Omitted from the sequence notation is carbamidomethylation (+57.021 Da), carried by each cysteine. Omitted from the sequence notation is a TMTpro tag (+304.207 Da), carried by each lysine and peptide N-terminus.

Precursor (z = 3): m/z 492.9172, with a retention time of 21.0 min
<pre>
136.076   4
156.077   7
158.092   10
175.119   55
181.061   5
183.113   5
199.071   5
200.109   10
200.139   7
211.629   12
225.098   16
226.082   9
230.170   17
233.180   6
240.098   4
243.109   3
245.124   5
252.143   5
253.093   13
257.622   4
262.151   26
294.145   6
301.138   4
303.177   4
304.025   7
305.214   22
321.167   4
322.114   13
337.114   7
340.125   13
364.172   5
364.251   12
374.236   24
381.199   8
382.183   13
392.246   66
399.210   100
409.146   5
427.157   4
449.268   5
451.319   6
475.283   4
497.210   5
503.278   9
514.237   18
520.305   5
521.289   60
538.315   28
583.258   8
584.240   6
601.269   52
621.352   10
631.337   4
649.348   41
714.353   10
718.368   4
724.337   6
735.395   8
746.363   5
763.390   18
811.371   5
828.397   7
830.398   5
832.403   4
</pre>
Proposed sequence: SEQNLSDHSR, confident, 99%
Chemical formula: C53[13C]7H98N18[15N]2O23
Monoisotopic mass: 1475.7289 Da
Intensity explained: 76%
Taxon: Rattus norvegicus
Residues whose order the peaks leave open: none
What each peak is:
175.119 y1+
262.151 y2+
399.210 y3+
200.109 y3++
514.237 y4+
257.622 y4++
601.269 y5+
301.138 y5++
714.353 y6+
828.397 y7+
392.246 b1+
521.289 b2+
649.348 b3+
763.390 b4+
158.092 y1-NH3+
245.124 y2-NH3+
381.199 y3-H2O+
382.183 y3-NH3+
497.210 y4-NH3+
583.258 y5-H2O+
584.240 y5-NH3+
811.371 y7-NH3+
503.278 b2-H2O+
631.337 b3-H2O+
746.363 b4-NH3+
364.251 a1+
621.352 a3+
735.395 a4+
225.098 HS internal
243.109 QN internal
253.093 DH internal
322.114 SDH-H2O internal
340.125 SDH internal
427.157 SDHS internal
305.214 cleaved tag

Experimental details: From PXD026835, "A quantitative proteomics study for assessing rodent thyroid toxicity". Sample organism: Rattus norvegicus. Sample details: strain: Wistar (RjHan:WI), male; material: liver; fraction: 2. Cleavage enzyme: trypsin. These are HCD spectra acquired on Q Exactive HF.